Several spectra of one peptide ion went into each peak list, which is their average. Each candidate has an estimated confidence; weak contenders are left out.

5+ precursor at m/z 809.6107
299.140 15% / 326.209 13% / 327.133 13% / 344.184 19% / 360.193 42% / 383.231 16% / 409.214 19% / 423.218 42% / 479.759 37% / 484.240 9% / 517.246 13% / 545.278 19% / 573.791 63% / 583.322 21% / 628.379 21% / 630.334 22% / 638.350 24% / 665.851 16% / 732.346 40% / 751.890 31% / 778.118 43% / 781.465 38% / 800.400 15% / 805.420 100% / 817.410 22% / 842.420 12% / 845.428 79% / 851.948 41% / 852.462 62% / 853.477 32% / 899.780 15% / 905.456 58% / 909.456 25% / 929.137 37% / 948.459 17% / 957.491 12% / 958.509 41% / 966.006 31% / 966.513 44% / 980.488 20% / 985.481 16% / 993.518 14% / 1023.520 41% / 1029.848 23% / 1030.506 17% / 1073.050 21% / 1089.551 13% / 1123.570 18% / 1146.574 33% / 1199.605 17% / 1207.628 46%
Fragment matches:
- y6, 817.41
- y6²⁺, 409.21
- y12²⁺, 751.89
- y14²⁺, 851.95
- y15²⁺, 909.46
- y16²⁺, 966.01
- y17²⁺, 1023.52
- y18²⁺, 1073.05
- y19²⁺, 1123.57
- y21²⁺, 1207.63
- y21³⁺, 805.42
- y24³⁺, 905.46
- y25³⁺, 929.14
- b7, 732.35
- b8, 845.43
- b8²⁺, 423.22
- b9, 958.51
- b9²⁺, 479.76
- b10, 1089.55
- b10²⁺, 545.28
- b11, 1146.57
- b11²⁺, 573.79
- b12²⁺, 630.33
- b13²⁺, 665.85
- b28³⁺, 948.46
- y6-NH3, 800.40
- y16-NH3²⁺, 957.49
- PATVD internal, 484.24
- y14²⁺ 13C, 852.46
- y16²⁺ 13C, 966.51
Top candidate: GHHTDIAIIMGLAGNEPATVDIDSIPGFIRDVEERER - 90%
Mods: none
Bond coverage: 17 of 36
Protein: L-serine dehydratase 1 (sdaA, P16095)
Protein's organism: Escherichia coli
Order not shown by the fragments: G1-A7, G14-E16, P17-A18, S24-I25, P26-F28, I29-D31, V32-R37

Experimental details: Derived from Escherichia coli. The experiment used HCD for fragmentation.